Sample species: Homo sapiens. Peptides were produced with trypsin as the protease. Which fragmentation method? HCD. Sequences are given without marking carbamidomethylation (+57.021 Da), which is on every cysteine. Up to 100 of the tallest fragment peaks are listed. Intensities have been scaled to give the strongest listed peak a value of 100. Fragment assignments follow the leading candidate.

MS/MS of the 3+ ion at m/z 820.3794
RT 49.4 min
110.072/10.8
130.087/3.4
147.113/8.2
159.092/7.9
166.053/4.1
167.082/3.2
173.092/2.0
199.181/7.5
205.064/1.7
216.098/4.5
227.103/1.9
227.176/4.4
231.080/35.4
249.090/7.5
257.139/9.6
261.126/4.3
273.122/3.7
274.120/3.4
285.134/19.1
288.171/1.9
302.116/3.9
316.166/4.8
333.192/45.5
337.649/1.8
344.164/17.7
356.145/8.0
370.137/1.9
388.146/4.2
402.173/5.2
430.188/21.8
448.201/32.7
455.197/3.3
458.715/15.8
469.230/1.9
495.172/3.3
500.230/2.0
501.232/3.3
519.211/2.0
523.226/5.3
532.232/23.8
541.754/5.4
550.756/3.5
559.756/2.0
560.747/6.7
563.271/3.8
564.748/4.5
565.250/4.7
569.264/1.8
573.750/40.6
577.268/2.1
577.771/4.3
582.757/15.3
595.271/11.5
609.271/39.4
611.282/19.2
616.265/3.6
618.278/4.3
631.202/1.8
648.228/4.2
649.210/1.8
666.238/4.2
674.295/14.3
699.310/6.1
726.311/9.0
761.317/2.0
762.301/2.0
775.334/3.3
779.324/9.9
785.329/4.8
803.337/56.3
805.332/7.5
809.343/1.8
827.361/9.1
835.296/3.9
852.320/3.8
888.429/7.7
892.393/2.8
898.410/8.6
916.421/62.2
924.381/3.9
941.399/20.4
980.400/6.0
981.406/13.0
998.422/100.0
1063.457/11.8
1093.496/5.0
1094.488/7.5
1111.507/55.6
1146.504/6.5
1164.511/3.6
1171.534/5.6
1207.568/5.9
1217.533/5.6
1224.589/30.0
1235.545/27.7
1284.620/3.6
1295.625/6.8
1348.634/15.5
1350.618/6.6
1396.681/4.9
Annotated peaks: 110.07: immonium H, 130.09: y(1)-NH3, 147.11: y(1), 159.09: immonium W, 173.09: internal-TA, 199.18: internal-II-CO, 216.10: y(3)-NH3²⁺, 227.10: internal-PE, 227.18: internal-II, 231.08: internal-M(+15.99)T-H2O, 249.09: internal-M(+15.99)T, 257.14: a(2), 261.13: internal-YP, 273.12: internal-GNT, 274.12: internal-DW-CO, 285.13: b(2), 302.12: internal-DW, 316.17: y(2)-NH3, 333.19: y(2), 337.65: b(5)²⁺, 356.15: internal-PEE, 388.15: internal-GNTD, 402.17: b(6)²⁺, 430.19: b(3)-H2O, 448.20: b(3), 458.72: b(7)²⁺, 469.23: internal-PEEL, 495.17: internal-TDYD, 519.21: internal-YPEE, 523.23: b(8)-H2O²⁺, 532.23: b(8)²⁺, 573.75: b(9)-H2O²⁺, 582.76: b(9)²⁺, 609.27: b(10)-H2O²⁺, 611.28: y(4), 616.27: internal-PEELM(+15.99), 618.28: b(10)²⁺, 674.30: b(5), 726.31: y(5), 785.33: b(6)-H2O, 803.34: b(6), 809.34: y(6)-H2O, 827.36: y(6), 888.43: a(7), 898.41: b(7)-H2O, 916.42: b(7), 924.38: y(7)-NH3, 941.40: y(7), 981.41: y(8)-NH3, 998.42: y(8), 1063.46: b(8), 1093.50: y(9)-H2O, 1094.49: y(9)-NH3, 1111.51: y(9), 1146.50: b(9)-H2O, 1164.51: b(9), 1207.57: y(10)-NH3, 1217.53: b(10)-H2O, 1224.59: y(10), 1235.55: b(10), 1284.62: b(11)-CH4SO, 1295.63: y(11), 1348.63: b(11), 1396.68: y(12)
First choice: HFYPEELM(+15.99)TAIIGNTDYDWK
Posterior probability: 99%
Alternatives: none in contention
PTMs: oxidation on M8 | Chemical formula: C113H159N25O35S | Precursor error: +0.5 ppm | Intensity explained: 85% | Protein's organism: Homo sapiens | Observed mass: 2458.116 Da